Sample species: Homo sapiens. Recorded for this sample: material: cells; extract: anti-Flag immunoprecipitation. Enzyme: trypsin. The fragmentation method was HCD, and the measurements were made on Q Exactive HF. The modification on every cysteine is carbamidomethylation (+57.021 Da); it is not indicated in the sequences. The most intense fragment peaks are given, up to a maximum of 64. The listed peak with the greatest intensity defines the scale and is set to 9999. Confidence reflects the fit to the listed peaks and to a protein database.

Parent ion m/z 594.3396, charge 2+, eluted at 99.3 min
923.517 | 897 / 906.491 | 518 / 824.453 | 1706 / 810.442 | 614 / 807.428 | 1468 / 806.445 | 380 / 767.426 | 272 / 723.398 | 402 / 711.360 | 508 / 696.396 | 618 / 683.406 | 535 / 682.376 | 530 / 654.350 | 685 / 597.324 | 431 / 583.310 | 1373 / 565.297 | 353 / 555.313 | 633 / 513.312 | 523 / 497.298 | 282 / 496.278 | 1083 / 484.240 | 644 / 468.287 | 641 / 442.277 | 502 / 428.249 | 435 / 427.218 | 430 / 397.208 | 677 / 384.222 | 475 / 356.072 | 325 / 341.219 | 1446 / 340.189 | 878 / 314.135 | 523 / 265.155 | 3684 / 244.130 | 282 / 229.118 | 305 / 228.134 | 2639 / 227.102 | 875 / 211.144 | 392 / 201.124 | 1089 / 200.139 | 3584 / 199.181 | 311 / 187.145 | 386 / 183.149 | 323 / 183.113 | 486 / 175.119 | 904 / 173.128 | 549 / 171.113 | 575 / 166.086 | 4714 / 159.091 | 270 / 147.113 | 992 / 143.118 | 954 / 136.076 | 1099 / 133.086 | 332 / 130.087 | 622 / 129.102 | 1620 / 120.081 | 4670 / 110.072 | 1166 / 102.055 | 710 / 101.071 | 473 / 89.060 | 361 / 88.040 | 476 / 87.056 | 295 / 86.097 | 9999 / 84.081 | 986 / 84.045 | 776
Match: NLISPELGVVF - confident, 99%
Modified residues: none
Elemental formula: C56H90N12O16
Monoisotopic mass: 1186.6598 Da
Intensity explained: 69%
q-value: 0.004
From protein: Microtubule-associated protein 1A (MAP1A, P78559)
Precursor neutral mass: 1186.665 Da
Termini: one end was not made by the enzyme
Residues whose order the peaks leave open: N1-L2, P5-E6
Peaks accounted for: 86.097 L/I immonium, 166.086 y1+, 120.081 F immonium, 265.155 y2+, 200.139 a2+, 228.134 b2+, 824.453 b8+, 807.428 b8-NH3+, 341.219 b3+, 201.124 int IS, 496.278 int PELGV, 143.118 int LG-CO, 923.517 b9+, 340.189 int PEL, 227.102 int PE, 84.045 E-H2O immonium, 102.055 E immonium, 654.350 b6+, 397.208 int PELG, 171.113 int LG, 173.128 int IS-CO, 314.135 int SPE, 906.491 b9-NH3+, 183.113 int IS-H2O, 428.249 b4+, 427.218 int ISPE, 806.445 b8-H2O+, 87.056 a1+, 767.426 b7+